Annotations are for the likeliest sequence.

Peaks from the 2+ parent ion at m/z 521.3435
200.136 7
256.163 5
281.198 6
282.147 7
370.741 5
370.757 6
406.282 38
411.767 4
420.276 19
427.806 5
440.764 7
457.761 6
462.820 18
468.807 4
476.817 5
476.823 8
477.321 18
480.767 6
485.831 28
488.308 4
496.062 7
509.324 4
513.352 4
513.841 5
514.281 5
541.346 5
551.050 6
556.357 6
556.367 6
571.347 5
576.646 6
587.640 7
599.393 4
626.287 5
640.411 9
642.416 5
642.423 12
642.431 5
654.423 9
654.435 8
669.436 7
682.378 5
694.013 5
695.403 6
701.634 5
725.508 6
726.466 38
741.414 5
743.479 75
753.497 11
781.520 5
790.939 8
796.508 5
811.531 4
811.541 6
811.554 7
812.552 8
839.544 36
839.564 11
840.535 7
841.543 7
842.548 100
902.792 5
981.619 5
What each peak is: {"b2": 200.14, "b3-H2O": 281.20, "b8-NH3++": 411.77, "b8++": 420.28, "b9++": 476.82, "y9++": 485.83, "b5": 556.36, "y6": 642.43, "b6": 669.44, "b7": 726.47, "y7": 743.48, "a8": 811.55, "b8": 839.54, "y8": 842.55}
Peptide: AKVTRLGLLA
Assignment confidence: high, 99%
Competing matches: none
Mods: none; Formula: C47H88N14O12; Error: +1.8 ppm; Explained intensity: 48%; From protein: Alpha-1-syntrophin (Snta1, Q61234); Position in protein: 494-503; Observed mass: 1040.672 Da

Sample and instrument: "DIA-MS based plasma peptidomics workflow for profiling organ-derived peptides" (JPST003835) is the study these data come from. Sample organism: Mus musculus. Recorded for this sample: material: cerebellum; extract: endogenous peptide extract. Which protease was used? None; the peptides were measured undigested. Which instrument? timsTOF HT.